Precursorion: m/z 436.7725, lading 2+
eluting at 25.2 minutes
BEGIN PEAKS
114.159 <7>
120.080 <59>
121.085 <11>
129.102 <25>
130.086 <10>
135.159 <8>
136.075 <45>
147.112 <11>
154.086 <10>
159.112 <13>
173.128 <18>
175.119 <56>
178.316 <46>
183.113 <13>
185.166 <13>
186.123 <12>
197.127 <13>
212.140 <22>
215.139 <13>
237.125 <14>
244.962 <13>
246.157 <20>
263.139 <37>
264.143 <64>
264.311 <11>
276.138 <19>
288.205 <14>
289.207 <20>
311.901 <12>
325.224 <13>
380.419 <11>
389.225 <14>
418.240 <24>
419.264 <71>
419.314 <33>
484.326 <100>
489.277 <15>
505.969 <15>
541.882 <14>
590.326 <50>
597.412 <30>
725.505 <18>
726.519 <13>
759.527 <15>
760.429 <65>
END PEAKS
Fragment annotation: 175.119 [y1], 212.140 [b2-CH4SO], 276.138 [b2], 288.205 [y2], 325.224 [b3-CH4SO], 389.225 [b3], 484.326 [y4], 597.412 [y5], 725.505 [y6]
Match: M[+15.9949]KLPVIR
Estimated confidence: 99%
Lower-ranked matches: n/a
Molecular formula: C39H73N11O9S
Monoisotopic mass: 871.5313 Da
Error: -1.0 ppm
Intensity explained: 25%
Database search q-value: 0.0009
Stretches of unproven order: P4-V5

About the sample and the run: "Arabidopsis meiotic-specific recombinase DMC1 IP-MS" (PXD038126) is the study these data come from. Species of origin: Arabidopsis thaliana. Conditions of this sample: treatment: anti-FLAG immunoprecipitation. For digestion, trypsin was used. Spectra were acquired by HCD fragmentation; the instrument was Orbitrap Fusion Lumos.